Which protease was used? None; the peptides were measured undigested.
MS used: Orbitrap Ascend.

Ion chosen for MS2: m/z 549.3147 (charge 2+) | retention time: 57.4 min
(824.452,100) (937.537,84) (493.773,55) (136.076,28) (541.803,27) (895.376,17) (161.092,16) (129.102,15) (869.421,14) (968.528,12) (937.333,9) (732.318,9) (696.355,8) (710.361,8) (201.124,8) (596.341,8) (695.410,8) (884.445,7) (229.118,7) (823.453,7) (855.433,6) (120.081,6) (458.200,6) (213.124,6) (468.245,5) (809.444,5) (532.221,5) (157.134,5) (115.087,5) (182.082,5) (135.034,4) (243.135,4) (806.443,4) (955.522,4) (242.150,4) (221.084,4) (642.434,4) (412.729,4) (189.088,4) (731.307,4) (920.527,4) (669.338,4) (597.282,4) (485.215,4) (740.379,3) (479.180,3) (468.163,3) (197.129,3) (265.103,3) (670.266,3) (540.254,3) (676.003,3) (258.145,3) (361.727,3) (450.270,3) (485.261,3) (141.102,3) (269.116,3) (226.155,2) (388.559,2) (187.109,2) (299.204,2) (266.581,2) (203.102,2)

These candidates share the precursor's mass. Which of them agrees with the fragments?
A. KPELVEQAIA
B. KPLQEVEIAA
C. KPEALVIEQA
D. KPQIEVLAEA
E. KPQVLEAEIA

B
Match counts for b and y ions: 3 for A, 7 for B, 1 for C, 3 for D and 2 for E.

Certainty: 99%
Labelled peaks:
161.092,y2 +AA
226.155,b2 +KP
596.341,b5 +LQE
695.410,b6 +V
824.452,b7 +E
412.729,b7^2+
937.537,b8 +I
450.270,b4-17
806.443,b7-18
468.245,internal PLQE
696.355,internal PLQEVE